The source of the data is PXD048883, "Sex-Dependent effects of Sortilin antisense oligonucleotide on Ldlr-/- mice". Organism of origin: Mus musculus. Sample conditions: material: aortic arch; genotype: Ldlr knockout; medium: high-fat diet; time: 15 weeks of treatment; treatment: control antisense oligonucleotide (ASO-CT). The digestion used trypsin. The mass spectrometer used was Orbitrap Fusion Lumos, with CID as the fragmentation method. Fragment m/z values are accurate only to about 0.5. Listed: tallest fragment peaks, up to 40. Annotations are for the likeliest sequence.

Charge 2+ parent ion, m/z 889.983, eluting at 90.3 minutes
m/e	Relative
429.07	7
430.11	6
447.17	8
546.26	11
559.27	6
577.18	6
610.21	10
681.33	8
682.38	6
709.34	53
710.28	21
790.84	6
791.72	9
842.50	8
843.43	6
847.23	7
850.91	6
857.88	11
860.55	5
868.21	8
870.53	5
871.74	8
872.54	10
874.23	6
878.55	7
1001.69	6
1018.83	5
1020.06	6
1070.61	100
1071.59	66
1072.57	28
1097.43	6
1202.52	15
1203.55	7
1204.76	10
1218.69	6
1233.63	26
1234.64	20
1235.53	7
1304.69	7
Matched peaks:
y4: 559.27
y7: 842.50
y9: 1070.61
y10: 1233.63
y11: 1304.69
y13²⁺: 790.84
b5: 546.26
b6: 709.34
b11-H2O: 1202.52
a4: 447.17
a6: 681.33
b6 isotope: 710.28
y9 isotope: 1071.59
b11-H2O isotope: 1203.55
y10 isotope: 1234.64
Interpretation: VVFEAYPMPSVLWLK, high
Intensity explained: 65%
Bonds covered: 6 of 14
Species: Mus musculus
Observed mass: 1777.951 Da
Order taken from the database: F3-E4, P7-M8, P9-V11, L12-K15